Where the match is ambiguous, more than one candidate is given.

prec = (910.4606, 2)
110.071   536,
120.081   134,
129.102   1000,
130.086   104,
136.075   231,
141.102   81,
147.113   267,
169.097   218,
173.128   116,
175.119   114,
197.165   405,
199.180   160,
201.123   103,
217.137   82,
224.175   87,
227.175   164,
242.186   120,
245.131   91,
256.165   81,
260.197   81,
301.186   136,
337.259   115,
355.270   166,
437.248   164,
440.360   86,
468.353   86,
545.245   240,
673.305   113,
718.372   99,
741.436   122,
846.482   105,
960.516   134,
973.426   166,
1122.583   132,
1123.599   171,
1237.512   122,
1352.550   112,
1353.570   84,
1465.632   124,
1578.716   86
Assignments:
545.245: y6
673.305: y8 +GA
973.426: y11 +GGW
1352.550: y14 +DTY
1465.632: y15 +I
1578.716: y16 +I
242.186: b2 +KI
355.270: b3 +I
468.353: b4 +I
224.175: b2-18
337.259: b3-18
440.360: a4
110.071: imm(H)
120.081: imm(F)
136.075: imm(Y)
Matches:
* KIIIDTYGGWGAHGGGAF (90%)
PTMs: none | Chemical formula: C85H122N22O23 | Calculated mass: 1818.9053 Da | Precursor error: +0.7 ppm | Intensity explained: 36% | Neutral mass: 1818.907 Da | Specificity: one end was not made by the enzyme

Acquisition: The sample originates from Prorocentrum donghaiense. The peptides result from digestion with trypsin. Data were collected with HCD fragmentation on Q Exactive HF.